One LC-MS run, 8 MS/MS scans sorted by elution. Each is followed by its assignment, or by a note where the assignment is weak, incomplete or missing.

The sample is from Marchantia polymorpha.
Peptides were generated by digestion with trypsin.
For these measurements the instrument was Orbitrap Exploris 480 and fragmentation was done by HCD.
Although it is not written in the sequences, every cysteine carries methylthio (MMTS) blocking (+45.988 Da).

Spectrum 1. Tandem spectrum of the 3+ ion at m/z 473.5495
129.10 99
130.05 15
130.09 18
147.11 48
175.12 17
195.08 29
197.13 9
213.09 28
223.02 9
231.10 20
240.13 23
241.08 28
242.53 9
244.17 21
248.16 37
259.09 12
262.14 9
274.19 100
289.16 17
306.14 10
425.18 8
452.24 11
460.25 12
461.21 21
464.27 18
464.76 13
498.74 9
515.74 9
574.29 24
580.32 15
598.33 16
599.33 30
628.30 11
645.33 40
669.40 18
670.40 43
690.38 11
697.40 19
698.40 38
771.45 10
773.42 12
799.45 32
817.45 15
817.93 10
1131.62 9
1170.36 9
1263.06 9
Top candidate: EEEEEKGQADVR (confidence 95%)
Chemical formula: C56H91N17O26; Error: -3.8 ppm; Bonds covered: 6 of 11; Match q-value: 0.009
Fragment assignments:
m/z 175.12: y1
m/z 231.10: a2
m/z 241.08: b2-H2O
m/z 259.09: b2
m/z 274.19: y2
m/z 460.25: y4
m/z 628.30: y6-NH3
m/z 645.33: y6
m/z 773.42: y7

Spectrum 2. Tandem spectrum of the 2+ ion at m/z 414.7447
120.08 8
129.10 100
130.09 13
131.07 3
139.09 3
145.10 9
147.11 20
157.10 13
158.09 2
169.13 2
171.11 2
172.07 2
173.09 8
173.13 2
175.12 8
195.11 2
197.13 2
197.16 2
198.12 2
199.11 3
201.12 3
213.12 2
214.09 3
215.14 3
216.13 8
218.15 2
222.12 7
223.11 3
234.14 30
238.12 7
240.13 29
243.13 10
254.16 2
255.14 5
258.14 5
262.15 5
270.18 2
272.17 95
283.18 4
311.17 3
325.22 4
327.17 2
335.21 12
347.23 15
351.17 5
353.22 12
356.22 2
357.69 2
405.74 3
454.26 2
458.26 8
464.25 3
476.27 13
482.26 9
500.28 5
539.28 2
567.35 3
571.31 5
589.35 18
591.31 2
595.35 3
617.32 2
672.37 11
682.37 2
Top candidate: [Gln->pyro-Glu]-QKLELSK (confidence 90%)
Chemical formula: C37H65N9O12; Error: -0.5 ppm; Bonds covered: 5 of 6; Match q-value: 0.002
Fragment assignments:
m/z 129.10: y1-H2O
m/z 130.09: y1-NH3
m/z 147.11: y1
m/z 216.13: y2-H2O
m/z 222.12: b2-H2O
m/z 223.11: b2-NH3
m/z 234.14: y2
m/z 240.13: b2
m/z 325.22: a3
m/z 335.21: b3-H2O
m/z 347.23: y3
m/z 353.22: b3
m/z 356.22: int LEL
m/z 405.74: p-H2O++
m/z 454.26: a4
m/z 458.26: y4-H2O
m/z 464.25: b4-H2O
m/z 476.27: y4
m/z 482.26: b4
m/z 567.35: a5
m/z 589.35: y5
m/z 595.35: b5
m/z 682.37: b6

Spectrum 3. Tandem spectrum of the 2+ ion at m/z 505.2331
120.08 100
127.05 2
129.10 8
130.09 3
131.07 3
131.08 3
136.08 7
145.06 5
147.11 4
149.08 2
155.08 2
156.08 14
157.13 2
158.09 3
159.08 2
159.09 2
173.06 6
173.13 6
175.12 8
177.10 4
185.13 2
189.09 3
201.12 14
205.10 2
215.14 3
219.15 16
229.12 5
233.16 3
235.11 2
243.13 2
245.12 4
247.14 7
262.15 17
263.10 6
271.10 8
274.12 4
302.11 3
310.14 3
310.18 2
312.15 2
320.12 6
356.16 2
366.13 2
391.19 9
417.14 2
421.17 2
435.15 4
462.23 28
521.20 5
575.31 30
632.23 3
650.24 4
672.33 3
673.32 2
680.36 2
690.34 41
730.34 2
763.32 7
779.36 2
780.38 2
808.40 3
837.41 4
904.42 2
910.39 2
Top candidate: DGFDLAESR (confidence 98%)
Chemical formula: C42H64N12O17; Error: +0.4 ppm; Bonds covered: 7 of 8; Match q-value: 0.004
Fragment assignments:
m/z 120.08: imm F
m/z 145.06: a2
m/z 157.13: int LA-CO
m/z 158.09: y1-NH3
m/z 173.06: b2
m/z 175.12: y1
m/z 177.10: int GF-CO
m/z 185.13: int LA
m/z 201.12: int DL-CO
m/z 205.10: int GF
m/z 229.12: int DL
m/z 235.11: int FD-CO
m/z 245.12: y2-NH3
m/z 262.15: y2
m/z 263.10: int FD
m/z 302.11: b3-H2O
m/z 320.12: b3
m/z 391.19: y3
m/z 417.14: b4-H2O
m/z 435.15: b4
m/z 462.23: y4
m/z 575.31: y5
m/z 672.33: y6-H2O
m/z 673.32: y6-NH3
m/z 690.34: y6
m/z 837.41: y7

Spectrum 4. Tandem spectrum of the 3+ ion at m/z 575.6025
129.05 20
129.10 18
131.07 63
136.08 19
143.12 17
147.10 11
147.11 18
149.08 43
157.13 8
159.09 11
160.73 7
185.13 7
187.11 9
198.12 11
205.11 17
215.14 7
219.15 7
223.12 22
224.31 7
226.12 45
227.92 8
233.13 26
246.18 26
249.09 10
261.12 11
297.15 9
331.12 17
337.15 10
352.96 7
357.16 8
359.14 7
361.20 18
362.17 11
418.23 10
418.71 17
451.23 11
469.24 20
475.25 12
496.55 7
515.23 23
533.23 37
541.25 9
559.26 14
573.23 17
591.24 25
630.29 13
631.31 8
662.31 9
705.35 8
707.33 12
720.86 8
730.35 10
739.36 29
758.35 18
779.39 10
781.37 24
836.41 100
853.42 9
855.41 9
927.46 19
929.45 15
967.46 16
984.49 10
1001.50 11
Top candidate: GATM[Oxidation]GVPQMPYTGGDVK (confidence 99%)
Chemical formula: C73H117N19O25S2; Error: -3.1 ppm; Bonds covered: 9 of 16; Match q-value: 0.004; Protein match: Uncharacterized protein (AXG93_3052s1140, A0A176WJ33); Protein's organism: Marchantia polymorpha
Fragment assignments:
m/z 129.10: y1-H2O
m/z 136.08: imm Y
m/z 147.11: y1
m/z 246.18: y2
m/z 331.12: int TGGD
m/z 357.16: int PQM
m/z 359.14: b4-H2O
m/z 362.17: int PYT
m/z 418.23: y4
m/z 418.71: y8++
m/z 469.24: b6-CH4SO
m/z 475.25: y5
m/z 515.23: b6-H2O
m/z 533.23: b6
m/z 591.24: int PYTGGD
m/z 630.29: b7
m/z 730.35: a8
m/z 739.36: y7
m/z 758.35: b8
m/z 836.41: y8
m/z 967.46: y9

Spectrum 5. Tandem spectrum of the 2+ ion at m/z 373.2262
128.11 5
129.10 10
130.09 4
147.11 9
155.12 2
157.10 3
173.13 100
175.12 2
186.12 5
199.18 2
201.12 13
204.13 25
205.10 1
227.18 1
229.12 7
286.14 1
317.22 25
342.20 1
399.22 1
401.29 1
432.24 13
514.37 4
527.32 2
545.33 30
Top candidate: SILDLGK (confidence 90%)
Chemical formula: C33H60N8O11; Error: -0.4 ppm; Bonds covered: 5 of 6; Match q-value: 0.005
Fragment assignments:
m/z 129.10: y1-H2O
m/z 130.09: y1-NH3
m/z 147.11: y1
m/z 173.13: a2
m/z 186.12: y2-H2O
m/z 199.18: int IL-CO
m/z 201.12: b2
m/z 204.13: y2
m/z 227.18: int IL
m/z 229.12: int LD
m/z 286.14: int DLG
m/z 317.22: y3
m/z 342.20: int ILD
m/z 399.22: int LDLG
m/z 432.24: y4
m/z 527.32: y5-H2O
m/z 545.33: y5

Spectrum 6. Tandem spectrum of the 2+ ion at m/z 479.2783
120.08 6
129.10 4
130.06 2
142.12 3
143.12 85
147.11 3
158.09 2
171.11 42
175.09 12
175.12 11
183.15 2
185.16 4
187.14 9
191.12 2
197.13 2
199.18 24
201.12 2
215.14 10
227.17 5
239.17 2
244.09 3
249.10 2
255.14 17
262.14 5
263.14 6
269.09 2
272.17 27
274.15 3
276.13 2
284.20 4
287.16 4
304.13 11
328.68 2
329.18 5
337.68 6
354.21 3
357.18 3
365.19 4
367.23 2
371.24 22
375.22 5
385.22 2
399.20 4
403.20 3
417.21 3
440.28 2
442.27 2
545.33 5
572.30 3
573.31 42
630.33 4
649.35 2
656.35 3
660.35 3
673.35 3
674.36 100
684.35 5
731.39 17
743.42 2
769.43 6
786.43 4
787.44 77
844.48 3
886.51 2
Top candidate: unknown
Several fragments fit a peptide of similar m/z: LIADGLLDK, charge 2, m/z 479.28; its peaks: y1 147.11, b2 227.17, y2 262.14, y3 375.22, y5 545.33, y6 660.35, y7 731.39, y8 844.48

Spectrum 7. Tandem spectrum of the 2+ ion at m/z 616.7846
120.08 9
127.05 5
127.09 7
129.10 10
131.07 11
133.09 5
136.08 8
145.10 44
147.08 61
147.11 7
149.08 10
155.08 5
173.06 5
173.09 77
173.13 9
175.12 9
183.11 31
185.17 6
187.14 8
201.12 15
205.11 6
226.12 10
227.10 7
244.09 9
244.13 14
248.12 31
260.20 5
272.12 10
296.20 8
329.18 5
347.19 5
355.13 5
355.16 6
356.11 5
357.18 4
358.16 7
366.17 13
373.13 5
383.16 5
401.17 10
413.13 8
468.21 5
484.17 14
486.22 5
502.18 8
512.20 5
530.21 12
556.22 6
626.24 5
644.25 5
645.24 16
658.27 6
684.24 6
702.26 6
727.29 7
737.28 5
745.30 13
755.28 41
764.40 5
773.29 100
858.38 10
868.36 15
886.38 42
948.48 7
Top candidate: no confident match

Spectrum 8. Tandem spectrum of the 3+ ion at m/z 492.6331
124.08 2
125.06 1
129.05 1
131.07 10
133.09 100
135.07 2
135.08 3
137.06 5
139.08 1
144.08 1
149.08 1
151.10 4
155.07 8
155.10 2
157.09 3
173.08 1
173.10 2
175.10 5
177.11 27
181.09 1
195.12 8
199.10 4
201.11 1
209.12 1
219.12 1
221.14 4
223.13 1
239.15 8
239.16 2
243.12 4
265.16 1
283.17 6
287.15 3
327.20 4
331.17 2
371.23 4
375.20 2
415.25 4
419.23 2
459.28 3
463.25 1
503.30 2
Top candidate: none found